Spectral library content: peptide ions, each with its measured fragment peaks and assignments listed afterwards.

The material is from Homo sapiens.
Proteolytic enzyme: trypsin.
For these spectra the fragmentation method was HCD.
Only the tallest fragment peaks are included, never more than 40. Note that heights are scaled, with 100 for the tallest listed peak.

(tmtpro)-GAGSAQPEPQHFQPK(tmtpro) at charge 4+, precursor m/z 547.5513
{110.071, 44} (imm H)
{135.226, 8}
{144.890, 18}
{146.064, 17}
{152.853, 16}
{155.466, 14}
{199.107, 18} (internal PE-CO)
{207.052, 18}
{218.660, 15}
{226.119, 27} (internal QP)
{227.103, 31} (internal PE)
{227.749, 64}
{228.513, 14}
{280.163, 23}
{301.684, 24}
{335.184, 16}
{356.198, 16}
{362.237, 18} (b1)
{395.185, 18}
{433.274, 22} (b2)
{451.323, 25} (y1)
{477.301, 21}
{480.783, 32} (y5++)
{490.295, 42} (b3)
{559.315, 92} (b4-H2O)
{564.182, 20}
{576.320, 27}
{577.325, 100} (b4)
{593.339, 36} (y7++)
{617.502, 17}
{620.366, 19} (a5)
{648.361, 35} (b5)
{659.404, 31} (y3-NH3)
{776.417, 29} (b6)
{823.502, 18} (y4)
{1001.594, 20}
{1011.844, 15}
{1068.877, 17}
Posterior probability: 0.99

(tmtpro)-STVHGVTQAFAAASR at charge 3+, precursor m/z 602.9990
{110.071, 100} (imm H)
{175.119, 9} (y1)
{195.088, 8} (internal HG)
{230.113, 6} (internal TQ)
{230.172, 8}
{305.215, 9} (whole tag)
{365.216, 28} (b4++)
{392.248, 6} (b1)
{393.727, 40} (b5++)
{429.263, 7}
{443.261, 6} (b6++)
{451.322, 23}
{475.257, 7} (y5)
{484.778, 6} (b7-H2O++)
{493.296, 22} (b2)
{564.361, 10} (a3)
{570.871, 8}
{571.366, 48}
{582.834, 6}
{592.364, 54} (b3)
{593.377, 8}
{622.329, 14} (y6)
{693.366, 17} (y7)
{804.403, 6} (y8-NH3)
{821.424, 14} (y8)
{922.471, 28} (y9)
{980.590, 12}
{981.586, 13}
{983.604, 6}
{984.599, 11}
{986.609, 11}
{1021.544, 7} (y10)
{1043.598, 9}
{1044.598, 12}
{1045.584, 10}
{1047.620, 8}
{1048.615, 11}
{1049.606, 13}
{1078.562, 22} (y11)
{1215.620, 6} (y12)
Posterior probability: 0.99

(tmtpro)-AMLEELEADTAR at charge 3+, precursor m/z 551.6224
{110.071, 22}
{120.081, 24}
{136.076, 21}
{175.119, 46} (y1)
{184.072, 13}
{198.087, 17}
{215.139, 14}
{230.171, 24}
{233.182, 23}
{241.082, 19}
{285.119, 13}
{305.216, 33} (whole tag)
{347.203, 24} (y3)
{357.249, 17}
{376.253, 25} (b1)
{390.306, 15}
{404.284, 58}
{418.300, 59}
{451.321, 40}
{507.293, 45} (b2)
{508.343, 13}
{517.368, 51}
{531.384, 84}
{533.267, 23} (y5)
{533.328, 16}
{614.420, 24}
{620.376, 27} (b3)
{630.454, 70}
{632.431, 38}
{645.425, 38}
{646.424, 60}
{662.308, 26} (y6)
{663.302, 27}
{731.498, 20}
{747.475, 15}
{749.419, 21} (b4)
{760.345, 44}
{774.468, 47}
{775.471, 100}
{878.464, 22} (b5)
Posterior probability: 0.99

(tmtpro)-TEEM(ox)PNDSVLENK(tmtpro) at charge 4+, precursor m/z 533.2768
{110.071, 48}
{120.081, 9}
{136.075, 19}
{175.119, 19}
{184.108, 9} (internal PN-CO)
{194.648, 9}
{212.103, 23} (internal PN)
{213.087, 9}
{230.171, 16}
{233.181, 8}
{305.215, 44} (whole tag)
{327.130, 47} (internal PND)
{376.287, 9}
{379.124, 14}
{388.252, 9}
{388.289, 21}
{396.151, 32}
{404.283, 26}
{406.263, 20} (b1)
{414.161, 18} (internal PNDS)
{418.299, 16}
{420.242, 15}
{434.257, 17}
{451.321, 64} (y1)
{461.304, 11}
{505.330, 23}
{535.305, 35} (b2)
{537.256, 12}
{565.364, 52} (y2)
{636.355, 13} (a3)
{646.338, 9} (b3-H2O)
{664.347, 78} (b3)
{676.393, 12} (y3-H2O)
{677.380, 11} (y3-NH3)
{694.405, 20} (y3)
{733.888, 10}
{747.384, 24} (b4-CH4SO)
{793.373, 13} (b4-H2O)
{807.493, 12} (y4)
{811.382, 100} (b4)
Posterior probability: 0.99